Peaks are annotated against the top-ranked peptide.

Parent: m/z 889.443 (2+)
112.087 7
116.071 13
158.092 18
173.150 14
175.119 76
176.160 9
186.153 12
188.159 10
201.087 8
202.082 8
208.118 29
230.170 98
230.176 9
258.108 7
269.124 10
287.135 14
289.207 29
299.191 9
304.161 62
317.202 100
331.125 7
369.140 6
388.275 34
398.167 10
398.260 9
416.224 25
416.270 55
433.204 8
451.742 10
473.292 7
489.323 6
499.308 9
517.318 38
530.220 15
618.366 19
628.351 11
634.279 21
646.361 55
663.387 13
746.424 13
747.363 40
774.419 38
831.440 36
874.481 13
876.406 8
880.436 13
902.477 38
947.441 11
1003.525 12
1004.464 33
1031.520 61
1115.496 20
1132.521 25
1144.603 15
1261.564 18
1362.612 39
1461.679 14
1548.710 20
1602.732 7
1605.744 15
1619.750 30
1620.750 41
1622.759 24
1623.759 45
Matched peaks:
ion	m/z
imm(R-NH3)	112.087
y1-NH3	158.092
y1	175.119
int(AE)	201.087
int(SN)	202.082
cleaved tag	230.170
int(EQ)	258.108
y2-NH3	287.135
a1	289.207
y2	304.161
b1	317.202
int(SNE)	331.125
a2	388.275
b2-H2O	398.260
b2	416.270
y3	433.204
a3	489.323
b3-H2O	499.308
b3	517.318
y4-NH3	530.220
a4	618.366
b4-H2O	628.351
y5	634.279
b4	646.361
a5	746.424
y6	747.363
b5	774.419
b6	831.440
a7	874.481
y7	876.406
precursor-H2O^2+	880.436
b7	902.477
y8	947.441
a8	1003.525
y9	1004.464
b8	1031.520
y10-NH3	1115.496
y10	1132.521
b9	1144.603
y11	1261.564
y12	1362.612
y13	1461.679
Candidate sequences:
* (+229.16)-SVTEQGAELSNEER (prob. 99%)
Monoisotopic mass: 1776.8693 Da
Bond coverage: 12 of 13
Organism: Homo sapiens
Precursor neutral mass: 1776.871 Da

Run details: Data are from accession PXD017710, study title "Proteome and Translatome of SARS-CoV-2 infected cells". Sample source (organism): Homo sapiens. Conditions of this sample: run type: fraction series; material: cells; fraction: 1. Digestion: trypsin. Instrument: Q Exactive HF (fragmentation by HCD).